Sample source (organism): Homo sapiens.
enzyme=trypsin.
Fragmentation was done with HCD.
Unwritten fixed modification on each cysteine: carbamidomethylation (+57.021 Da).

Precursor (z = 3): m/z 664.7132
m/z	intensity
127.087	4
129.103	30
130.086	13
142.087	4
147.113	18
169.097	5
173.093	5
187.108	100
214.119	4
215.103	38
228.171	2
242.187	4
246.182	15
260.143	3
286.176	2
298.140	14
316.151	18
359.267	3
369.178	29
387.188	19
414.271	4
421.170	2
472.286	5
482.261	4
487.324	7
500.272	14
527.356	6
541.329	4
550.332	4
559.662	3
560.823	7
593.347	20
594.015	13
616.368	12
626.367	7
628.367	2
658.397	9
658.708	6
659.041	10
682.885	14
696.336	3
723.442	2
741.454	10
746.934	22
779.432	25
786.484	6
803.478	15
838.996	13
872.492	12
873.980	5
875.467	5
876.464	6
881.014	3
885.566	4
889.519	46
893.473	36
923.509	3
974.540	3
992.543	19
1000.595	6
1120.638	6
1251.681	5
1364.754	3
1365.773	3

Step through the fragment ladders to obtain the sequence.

The precursor has m/z 664.7132 and charge 3+, which gives a neutral mass of 1991.118 Da.

y series (read from the C-terminus; start 19.018, water plus a proton):
y1 147.113: +128.095 = K
y2 246.182: +99.069 = V
y3 359.267: +113.085 = L/I
y4 487.324: +128.057 = Q
y5 616.368: +129.044 = E
y6 779.432: +163.064 = Y
y7 893.473: +114.041 = N
y8 992.543: +99.070 = V
y9 1120.638: +128.095 = K
y10 1251.681: +131.043 = M
y11 1364.754: +113.073 = L/I
Gap between the last y ion and the whole peptide (MH+): 627.37 = a gap, not read here

Starting from a proton (1.007), the b series reads from the N-terminus:
b2 215.103: +214.096 = possibly D + V (order not shown)
b3 316.151: +101.048 = T
b4 387.188: +71.037 = A
b5 500.272: +113.084 = L/I
b6 628.367: +128.095 = K
b7 741.454: +113.087 = L/I
b8 872.492: +131.038 = M
b9 1000.595: +128.103 = K

These singly charged ions give only part of the sequence: [214.096]TALKLMKVNYEQLVK. Leu and Ile weigh the same, so both are written L.

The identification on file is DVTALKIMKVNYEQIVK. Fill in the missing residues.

214.096 = DV (calculated 214.095)
Its calculated mass is 1991.113 Da, and the precursor gives 1991.118.

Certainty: 0.99
Marked peaks: {"y1-H2O": 129.103, "y1-NH3": 130.086, "y1": 147.113, "int TA": 173.093, "a2": 187.108, "int VN": 214.119, "b2": 215.103, "y2-H2O": 228.171, "int LK": 242.187, "y2": 246.182, "int MK": 260.143, "int TAL": 286.176, "b3-H2O": 298.140, "b3": 316.151, "y3": 359.267, "b4-H2O": 369.178, "b4": 387.188, "int TALK": 414.271, "int YEQ": 421.170, "b5-H2O": 482.261, "y4": 487.324, "b5": 500.272, "b10-H2O++": 541.329, "b10++": 550.332, "y14+++": 559.662, "y9++": 560.823, "y15+++": 593.347, "y5": 616.368, "y16+++": 626.367, "b6": 628.367, "precursor-H2O+++": 658.708, "precursor-NH3+++": 659.041, "y11++": 682.885, "b7-H2O": 723.442, "b7": 741.454, "y12++": 746.934, "y6": 779.432, "y13++": 803.478, "y14++": 838.996, "b8": 872.492, "b15++": 873.980, "y7-H2O": 875.467, "y7-H2O M+1": 876.464, "y15++": 889.519, "y7": 893.473, "b16++": 923.509, "y8-H2O": 974.540, "y8": 992.543, "b9": 1000.595, "y9": 1120.638, "y10": 1251.681, "y11": 1364.754}